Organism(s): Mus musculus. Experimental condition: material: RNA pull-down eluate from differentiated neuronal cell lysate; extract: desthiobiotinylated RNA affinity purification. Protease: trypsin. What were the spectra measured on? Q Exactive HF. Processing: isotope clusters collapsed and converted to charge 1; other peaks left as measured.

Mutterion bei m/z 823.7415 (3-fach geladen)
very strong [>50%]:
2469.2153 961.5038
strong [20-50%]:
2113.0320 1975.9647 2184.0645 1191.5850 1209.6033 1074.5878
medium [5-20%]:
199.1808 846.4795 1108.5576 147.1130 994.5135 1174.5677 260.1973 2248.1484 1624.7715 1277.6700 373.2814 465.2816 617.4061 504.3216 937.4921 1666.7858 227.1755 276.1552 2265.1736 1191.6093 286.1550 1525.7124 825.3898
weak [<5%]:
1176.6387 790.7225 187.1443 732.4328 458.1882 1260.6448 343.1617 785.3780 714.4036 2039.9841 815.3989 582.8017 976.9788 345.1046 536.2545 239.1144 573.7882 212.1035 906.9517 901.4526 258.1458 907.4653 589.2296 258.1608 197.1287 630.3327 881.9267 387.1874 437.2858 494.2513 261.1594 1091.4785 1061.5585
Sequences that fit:
- VWAHYEERPVEEVMPVLEEK 99%
Molecular formula: C112H169N27O34S | Calculated mass: 2468.2046 Da | Intensity explained: 40% | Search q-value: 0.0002 | Protein match: Staphylococcal nuclease domain-containing protein 1 (Snd1, Q78PY7) | Protein positions: 657-676 | Protein's organism: Mus musculus | Precursor neutral mass: 2468.203 Da | Order not shown by the fragments: E6-R8, P9-E12, P15-E18
Fragment matches:
147.1130 → y1
258.1458 → y2-H2O
258.1608 → a2
276.1552 → y2
286.1550 → b2
387.1874 → y3-H2O
494.2513 → b4
536.2545 → b8 2+
714.4036 → y6
790.7225 → y19 3+
906.9517 → y15 2+
1525.7124 → b12
1624.7715 → b13
1975.9647 → y16
2113.0320 → y17
2184.0645 → y18
2469.2153 → precursor